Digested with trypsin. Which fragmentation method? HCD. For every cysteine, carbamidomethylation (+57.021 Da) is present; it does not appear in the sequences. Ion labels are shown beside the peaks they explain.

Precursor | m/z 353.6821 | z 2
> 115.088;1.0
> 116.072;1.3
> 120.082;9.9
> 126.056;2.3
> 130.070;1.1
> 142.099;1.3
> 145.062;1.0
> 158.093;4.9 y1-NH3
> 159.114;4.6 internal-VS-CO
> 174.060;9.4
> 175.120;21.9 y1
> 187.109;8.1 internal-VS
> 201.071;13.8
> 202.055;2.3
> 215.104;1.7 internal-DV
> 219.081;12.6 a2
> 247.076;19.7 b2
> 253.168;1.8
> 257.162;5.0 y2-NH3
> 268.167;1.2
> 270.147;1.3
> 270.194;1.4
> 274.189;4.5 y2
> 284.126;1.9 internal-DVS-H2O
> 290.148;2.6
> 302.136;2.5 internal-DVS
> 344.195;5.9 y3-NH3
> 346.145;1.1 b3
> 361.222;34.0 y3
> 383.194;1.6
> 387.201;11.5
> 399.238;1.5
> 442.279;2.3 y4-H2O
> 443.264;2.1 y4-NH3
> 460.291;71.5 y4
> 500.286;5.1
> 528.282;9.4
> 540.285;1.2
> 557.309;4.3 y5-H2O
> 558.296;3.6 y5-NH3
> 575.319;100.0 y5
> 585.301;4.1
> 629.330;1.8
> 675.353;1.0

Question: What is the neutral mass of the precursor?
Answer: Take the m/z, subtract 1.00728, multiply what remains by 2, and you get 705.350 Da.

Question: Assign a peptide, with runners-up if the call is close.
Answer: MDVSVR
Probability correct: 0.99

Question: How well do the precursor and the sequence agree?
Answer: m/z (calc) = 353.6813; error = +2.4 ppm.

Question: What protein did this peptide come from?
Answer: EP300-interacting inhibitor of differentiation 3 (EID3, Q8N140), residues 3 to 8.

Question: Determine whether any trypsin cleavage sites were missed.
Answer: It has none.